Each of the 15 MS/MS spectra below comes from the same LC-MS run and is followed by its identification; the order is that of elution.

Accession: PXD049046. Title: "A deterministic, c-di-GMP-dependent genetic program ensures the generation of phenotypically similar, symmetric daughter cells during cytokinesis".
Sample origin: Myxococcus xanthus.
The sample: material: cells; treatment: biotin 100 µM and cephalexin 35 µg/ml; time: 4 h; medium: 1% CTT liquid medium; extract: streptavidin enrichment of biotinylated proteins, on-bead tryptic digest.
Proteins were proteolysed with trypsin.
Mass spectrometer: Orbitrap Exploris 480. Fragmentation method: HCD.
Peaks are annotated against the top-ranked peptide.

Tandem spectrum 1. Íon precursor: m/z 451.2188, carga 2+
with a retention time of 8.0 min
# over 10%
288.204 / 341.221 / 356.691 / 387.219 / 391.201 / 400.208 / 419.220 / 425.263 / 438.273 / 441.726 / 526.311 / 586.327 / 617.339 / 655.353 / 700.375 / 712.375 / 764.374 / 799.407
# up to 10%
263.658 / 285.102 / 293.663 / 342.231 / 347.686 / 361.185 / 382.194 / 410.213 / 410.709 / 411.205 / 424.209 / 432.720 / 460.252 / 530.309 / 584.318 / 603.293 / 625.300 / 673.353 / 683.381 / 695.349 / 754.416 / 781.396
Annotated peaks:
y2 288.20
y5 530.31
y6 617.34
y7 764.37
b2 285.10
y7-64 700.38
precursor-64(2+) 419.22
Assignment: HM[+15.9949]SGGQLR
Certainty: 0.90
Other candidates: none
Molecular formula: C35H60N14O12S | Precursor error: -0.6 ppm | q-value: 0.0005 | Observed mass: 900.423 Da

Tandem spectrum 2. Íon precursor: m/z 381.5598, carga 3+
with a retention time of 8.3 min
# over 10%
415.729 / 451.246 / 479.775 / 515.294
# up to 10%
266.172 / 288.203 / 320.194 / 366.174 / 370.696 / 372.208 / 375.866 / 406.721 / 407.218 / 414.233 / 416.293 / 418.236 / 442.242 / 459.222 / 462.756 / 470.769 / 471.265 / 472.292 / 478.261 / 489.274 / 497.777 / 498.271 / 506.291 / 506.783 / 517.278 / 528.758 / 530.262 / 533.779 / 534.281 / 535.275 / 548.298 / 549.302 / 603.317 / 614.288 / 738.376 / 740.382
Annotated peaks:
y3 416.29
y7(2+) 479.78
y8(2+) 515.29
y7-18(2+) 470.77
y7-17(2+) 471.27
y8-18(2+) 506.29
y8-17(2+) 506.78
Assignment: IAQREELRK
Certainty: 0.90
Other candidates: none
Molecular formula: C48H87N17O15 | Precursor error: +0.7 ppm | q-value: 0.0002 | Observed mass: 1141.658 Da

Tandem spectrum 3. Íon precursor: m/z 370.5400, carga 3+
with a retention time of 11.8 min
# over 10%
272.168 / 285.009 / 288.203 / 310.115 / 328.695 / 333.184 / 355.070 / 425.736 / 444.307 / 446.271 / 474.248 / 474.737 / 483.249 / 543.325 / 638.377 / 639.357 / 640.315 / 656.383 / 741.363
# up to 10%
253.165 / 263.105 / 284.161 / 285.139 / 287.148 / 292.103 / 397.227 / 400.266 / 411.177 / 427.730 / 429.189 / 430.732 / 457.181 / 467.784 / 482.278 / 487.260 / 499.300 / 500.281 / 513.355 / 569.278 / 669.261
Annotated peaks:
y5 569.28
y6 640.32
y7 741.36
y8(2+) 427.73
Assignment: AALLTAGHAER
Certainty: 0.90
Other candidates: none
Molecular formula: C47H80N16O15 | Precursor error: -0.7 ppm | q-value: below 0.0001 | Source protein: DUF3445 domain-containing protein (HNV28_26180, A0A7Y4MTM0) | Location: 43-53 | Observed mass: 1108.598 Da
Probably mixed in: FDGHPDLRR (3+), giving y3 444.31, b4 457.18, y5 656.38, b6 669.26

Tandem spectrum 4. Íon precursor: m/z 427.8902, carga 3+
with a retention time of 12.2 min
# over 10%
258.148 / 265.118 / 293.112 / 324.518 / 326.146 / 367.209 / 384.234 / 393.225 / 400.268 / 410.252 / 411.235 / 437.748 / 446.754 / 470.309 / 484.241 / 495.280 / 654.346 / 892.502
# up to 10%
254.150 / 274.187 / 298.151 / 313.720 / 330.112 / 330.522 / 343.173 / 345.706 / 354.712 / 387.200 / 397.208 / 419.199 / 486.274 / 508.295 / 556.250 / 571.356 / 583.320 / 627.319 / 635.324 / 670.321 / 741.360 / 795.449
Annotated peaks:
y2 274.19
y4 470.31
y5 571.36
y6(2+) 354.71
y7 795.45
y8 892.50
y8(2+) 446.75
y9(2+) 495.28
y9(3+) 330.52
b2 293.11
y6-18(2+) 345.71
y8-18(2+) 437.75
y9-18(2+) 486.27
a2 265.12
internal SHT 326.15
Assignment: YEPPSHTPVVR
Certainty: 0.99
Other candidates: none
Molecular formula: C58H88N16O17 | Precursor error: -2.0 ppm | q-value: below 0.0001 | Observed mass: 1280.649 Da

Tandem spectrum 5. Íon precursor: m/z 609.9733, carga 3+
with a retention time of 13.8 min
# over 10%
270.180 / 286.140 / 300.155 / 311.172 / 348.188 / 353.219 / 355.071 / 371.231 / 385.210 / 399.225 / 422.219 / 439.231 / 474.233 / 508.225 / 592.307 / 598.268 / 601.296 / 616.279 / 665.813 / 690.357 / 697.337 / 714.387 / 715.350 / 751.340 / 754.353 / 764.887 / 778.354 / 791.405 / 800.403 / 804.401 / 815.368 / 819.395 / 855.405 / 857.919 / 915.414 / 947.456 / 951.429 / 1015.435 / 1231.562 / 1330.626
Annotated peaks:
y3 348.19
y7 778.35
y8 915.41
y11 1231.56
y11(2+) 616.28
y12 1330.63
y12(2+) 665.81
y13(2+) 715.35
y14(2+) 764.89
y15(2+) 800.40
y16(2+) 857.92
b3 300.16
b4 399.23
y15-18(2+) 791.41
a4 371.23
internal AVV 270.18
internal DAV 286.14
internal DAVV 385.21
Assignment: IDAVVVSTQHSDEVSNK
Certainty: 0.99
Other candidates: none
Molecular formula: C76H126N22O30 | Precursor error: -1.6 ppm | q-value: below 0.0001 | Source protein: S-adenosylmethionine synthase (metK, Q84FD3) | Location: 179-195 | Observed mass: 1826.898 Da
Probably mixed in: TTC[+57.0215]TGVEM[+15.9949]FR (2+), giving y4 598.27, y5 697.34, y6 754.35, y7 855.41, y8 1015.44

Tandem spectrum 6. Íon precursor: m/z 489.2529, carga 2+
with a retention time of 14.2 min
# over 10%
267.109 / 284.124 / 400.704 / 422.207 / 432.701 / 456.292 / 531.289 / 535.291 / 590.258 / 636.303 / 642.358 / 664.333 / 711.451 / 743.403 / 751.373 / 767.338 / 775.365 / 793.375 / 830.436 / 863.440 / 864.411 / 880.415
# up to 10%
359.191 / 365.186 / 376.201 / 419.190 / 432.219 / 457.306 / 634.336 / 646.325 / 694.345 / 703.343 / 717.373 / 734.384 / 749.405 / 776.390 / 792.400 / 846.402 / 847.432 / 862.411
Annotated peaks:
y3 365.19
y4 422.21
y5 535.29
y6 664.33
y7 793.38
y8 864.41
y6-18 646.33
y7-18 775.37
y8-18 846.40
Assignment: LAEELGMSK
Certainty: 0.99
Other candidates: none
Molecular formula: C41H72N10O15S | Precursor error: +1.3 ppm | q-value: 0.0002 | Source protein: Thiazole synthase (thiG, Q1D7A6) | Location: 91-99 | Observed mass: 976.491 Da

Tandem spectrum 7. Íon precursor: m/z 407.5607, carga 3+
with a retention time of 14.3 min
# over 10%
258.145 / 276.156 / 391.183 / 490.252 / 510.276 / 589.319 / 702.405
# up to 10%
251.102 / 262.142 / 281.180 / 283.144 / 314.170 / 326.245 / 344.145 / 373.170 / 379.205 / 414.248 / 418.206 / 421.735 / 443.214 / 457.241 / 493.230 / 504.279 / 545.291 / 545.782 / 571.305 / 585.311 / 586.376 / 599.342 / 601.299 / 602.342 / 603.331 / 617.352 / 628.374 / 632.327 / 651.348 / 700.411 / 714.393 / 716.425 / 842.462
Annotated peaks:
y2 262.14
y5 632.33
y7 842.46
y7(2+) 421.74
b3 379.21
y9-18(2+) 545.29
y9-17(2+) 545.78
Assignment: LQHPLEQIDK
Certainty: 0.90
Other candidates: none
Molecular formula: C54H89N15O17 | Precursor error: +3.4 ppm | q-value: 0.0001 | Observed mass: 1219.660 Da
Probably mixed in: LIVVDEK (2+), giving y2 276.16, b3 326.25, y3 391.18, y4 490.25, y5 589.32, y6 702.41

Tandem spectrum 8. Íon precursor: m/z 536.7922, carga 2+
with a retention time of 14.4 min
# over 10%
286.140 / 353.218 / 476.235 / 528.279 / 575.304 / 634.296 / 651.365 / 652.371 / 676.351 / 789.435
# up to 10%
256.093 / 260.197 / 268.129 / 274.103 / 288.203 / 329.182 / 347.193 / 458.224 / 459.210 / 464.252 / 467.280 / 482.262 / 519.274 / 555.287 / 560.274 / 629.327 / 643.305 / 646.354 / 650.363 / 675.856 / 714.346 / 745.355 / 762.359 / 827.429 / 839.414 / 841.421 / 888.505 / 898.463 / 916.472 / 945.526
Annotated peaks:
y8 916.47
b5 643.31
b6 714.35
b7 827.43
b8 898.46
precursor-17(2+) 528.28
Assignment: RDIEEALAR
Certainty: 0.90
Other candidates: none
Molecular formula: C44H77N15O16 | Precursor error: +2.4 ppm | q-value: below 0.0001 | Observed mass: 1071.570 Da
Probably mixed in: EGVITVEEAK (2+), giving b3 286.14, y3 347.19, y4 476.24, y5 575.30, y6 676.35, y7 789.44, y8 888.51, y9 945.53

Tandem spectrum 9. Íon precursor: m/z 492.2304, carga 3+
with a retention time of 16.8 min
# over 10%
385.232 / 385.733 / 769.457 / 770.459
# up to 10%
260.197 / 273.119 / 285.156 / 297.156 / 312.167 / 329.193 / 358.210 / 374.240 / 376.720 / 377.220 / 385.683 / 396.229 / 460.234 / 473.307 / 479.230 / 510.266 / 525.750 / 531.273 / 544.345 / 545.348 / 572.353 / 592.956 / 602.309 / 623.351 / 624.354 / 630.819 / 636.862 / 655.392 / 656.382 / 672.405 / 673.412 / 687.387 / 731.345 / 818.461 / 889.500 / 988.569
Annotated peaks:
y3 329.19
y4 460.23
y5 531.27
y6 602.31
y7 731.35
y3-17 312.17
Assignment: ALC[+57.0215]EQAAEAAMPGR
Certainty: 0.90
Other candidates: none
Molecular formula: C59H99N19O21S2 | Precursor error: -0.7 ppm | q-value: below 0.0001 | Observed mass: 1473.669 Da
Probably mixed in: LVPQAVNIK (2+), giving y2 260.20, y3 374.24, y4 473.31, y5 544.35, y6 672.41, y7 769.46

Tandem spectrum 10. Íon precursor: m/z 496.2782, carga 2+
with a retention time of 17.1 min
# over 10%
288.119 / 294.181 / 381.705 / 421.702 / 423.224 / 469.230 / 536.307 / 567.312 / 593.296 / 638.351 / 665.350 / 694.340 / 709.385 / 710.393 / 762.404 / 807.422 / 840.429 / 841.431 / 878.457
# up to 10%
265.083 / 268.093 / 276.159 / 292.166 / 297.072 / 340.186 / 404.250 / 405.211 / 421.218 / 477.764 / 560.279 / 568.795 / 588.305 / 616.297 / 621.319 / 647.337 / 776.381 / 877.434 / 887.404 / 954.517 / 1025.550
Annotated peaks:
y5 593.30
y6 694.34
y7 807.42
y8 878.46
b6-18 567.31
Assignment: LALTGEYPK
Certainty: 0.90
Other candidates: none
Molecular formula: C46H74N10O14 | Precursor error: +3.3 ppm | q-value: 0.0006 | Source protein: Type IV secretion protein Rhs (BHS09_23780, A0AAE6G2K6) | Location: 142-150 | Observed mass: 990.542 Da
Probably mixed in: NDPELEFK (2+), giving y2 294.18, y3 423.22, y4 536.31, y5 665.35, y6 762.40, y7 877.43

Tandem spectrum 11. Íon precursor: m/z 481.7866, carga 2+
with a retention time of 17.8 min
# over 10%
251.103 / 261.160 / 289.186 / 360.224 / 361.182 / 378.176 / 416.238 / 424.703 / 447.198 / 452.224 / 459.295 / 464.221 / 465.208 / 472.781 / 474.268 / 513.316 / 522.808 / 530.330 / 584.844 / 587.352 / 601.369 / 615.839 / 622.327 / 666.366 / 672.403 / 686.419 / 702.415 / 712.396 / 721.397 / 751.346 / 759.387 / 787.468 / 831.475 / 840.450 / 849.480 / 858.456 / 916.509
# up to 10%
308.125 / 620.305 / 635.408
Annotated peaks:
y3 289.19
y4 360.22
y5 459.30
y6 530.33
y7 601.37
y8 702.42
y9 849.48
b2 261.16
y9-18 831.48
y9-18(2+) 416.24
precursor-18(2+) 472.78
Assignment: LFTAAVAAAK
Certainty: 0.99
Other candidates: none
Molecular formula: C45H75N11O12 | Precursor error: -1.1 ppm | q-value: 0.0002 | Observed mass: 961.559 Da
Probably mixed in: LTGEKETVLLADR (3+), giving y3 361.18, y4 474.27, y5 587.35, y6 686.42, b7 759.39, y7 787.47, b8 858.46, y8 916.51

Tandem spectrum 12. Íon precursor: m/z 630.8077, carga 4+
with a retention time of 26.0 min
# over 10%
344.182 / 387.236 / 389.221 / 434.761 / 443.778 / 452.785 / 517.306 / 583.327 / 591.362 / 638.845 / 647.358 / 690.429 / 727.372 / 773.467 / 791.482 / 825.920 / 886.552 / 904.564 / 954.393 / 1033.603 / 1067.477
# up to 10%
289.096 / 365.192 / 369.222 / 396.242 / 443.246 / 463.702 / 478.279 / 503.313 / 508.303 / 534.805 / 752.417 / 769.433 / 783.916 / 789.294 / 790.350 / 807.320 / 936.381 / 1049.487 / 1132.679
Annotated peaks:
y3 369.22
y7(2+) 434.76
y9(2+) 534.81
y10(2+) 583.33
y10(3+) 389.22
y11(2+) 647.36
y12(2+) 727.37
y13(2+) 783.92
b6 807.32
b7 954.39
b8 1067.48
y4-17 508.30
y6-17 752.42
y11-17(2+) 638.85
b7-18 936.38
internal C[+57.0215]Q 289.10
Assignment: EDYRNEFLC[+57.0215]QPAEVPFRPPR
Certainty: 0.90
Other candidates: none
Molecular formula: C112H166N32O33S | Precursor error: +0.0 ppm | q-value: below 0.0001 | Source protein: Rhs element Vgr family protein (MXAN_4800, Q1D312) | Location: 349-368 | Observed mass: 2519.202 Da

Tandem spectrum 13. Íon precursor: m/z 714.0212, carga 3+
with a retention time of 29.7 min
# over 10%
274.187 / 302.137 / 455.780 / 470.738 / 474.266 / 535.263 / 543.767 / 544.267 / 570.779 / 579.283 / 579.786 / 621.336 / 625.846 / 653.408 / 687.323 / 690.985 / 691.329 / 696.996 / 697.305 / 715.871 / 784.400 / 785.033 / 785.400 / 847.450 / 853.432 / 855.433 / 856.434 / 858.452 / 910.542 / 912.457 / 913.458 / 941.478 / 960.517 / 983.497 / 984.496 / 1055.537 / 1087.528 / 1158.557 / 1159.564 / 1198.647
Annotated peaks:
y2 274.19
y4 474.27
y5 621.34
y6 784.40
y7 855.43
y8 912.46
y9 983.50
b8 856.43
b10(2+) 543.77
b11(2+) 579.28
b11-17(2+) 570.78
internal TEA 302.14
b11(2+)+i 579.79
Assignment: YANLHGSITEAAGAYFAEVR
Certainty: 0.90
Other candidates: none
Molecular formula: C96H142N26O30 | Precursor error: +1.5 ppm | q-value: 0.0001 | Source protein: 3-methyl-2-oxobutanoate hydroxymethyltransferase (panB, Q1DAN9) | Location: 236-255 | Observed mass: 2139.042 Da

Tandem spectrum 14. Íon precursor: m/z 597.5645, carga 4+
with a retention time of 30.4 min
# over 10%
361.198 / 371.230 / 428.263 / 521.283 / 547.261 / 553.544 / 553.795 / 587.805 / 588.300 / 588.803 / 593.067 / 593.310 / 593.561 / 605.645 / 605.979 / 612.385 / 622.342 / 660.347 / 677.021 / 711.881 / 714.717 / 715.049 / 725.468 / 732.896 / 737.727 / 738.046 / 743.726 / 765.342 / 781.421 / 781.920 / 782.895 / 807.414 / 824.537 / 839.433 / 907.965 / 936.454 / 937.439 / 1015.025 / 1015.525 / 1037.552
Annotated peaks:
y2 361.20
y4 547.26
y5 660.35
y6 807.41
y7 936.45
y12(2+) 782.90
y13(2+) 839.43
y14(2+) 907.97
y14(3+) 605.65
y16(2+) 1015.03
y16(3+) 677.02
y17(3+) 714.72
y18(3+) 743.73
y9-18(2+) 587.81
y9-17(2+) 588.30
precursor-18(4+) 593.07
precursor-17(4+) 593.31
internal LKE 371.23
y9-17(2+)+i 588.80
precursor-17(4+)+i 593.56
y14(3+)+i 605.98
y17(3+)+i 715.05
y16(2+)+i 1015.53
Assignment: GTSITLHLKEDQKEFLGEWR
Certainty: 0.99
Other candidates: none
Molecular formula: C107H167N29O33 | Precursor error: +0.3 ppm | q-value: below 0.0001 | Source protein: Chaperone protein HtpG (htpG, Q1CZI7) | Location: 178-197 | Observed mass: 2386.229 Da

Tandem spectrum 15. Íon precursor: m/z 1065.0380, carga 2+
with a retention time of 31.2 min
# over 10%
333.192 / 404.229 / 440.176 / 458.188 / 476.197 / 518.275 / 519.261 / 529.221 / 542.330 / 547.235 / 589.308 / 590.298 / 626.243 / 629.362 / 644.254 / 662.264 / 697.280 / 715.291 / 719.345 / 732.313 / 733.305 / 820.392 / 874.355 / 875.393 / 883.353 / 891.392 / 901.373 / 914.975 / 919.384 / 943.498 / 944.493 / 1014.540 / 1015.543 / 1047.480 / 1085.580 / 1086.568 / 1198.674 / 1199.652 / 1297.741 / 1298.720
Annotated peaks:
y5 542.33
y6 629.36
y9 943.50
y10 1014.54
y11 1085.58
y12 1198.67
y13 1297.74
y9+i 944.49
y10+i 1015.54
Assignment: GDIAC[+57.0215]DTVVLAAGAWSPQVAK
Certainty: 0.90
Other candidates: none
Molecular formula: C93H149N25O30S | Precursor error: -0.4 ppm | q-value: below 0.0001 | Observed mass: 2128.061 Da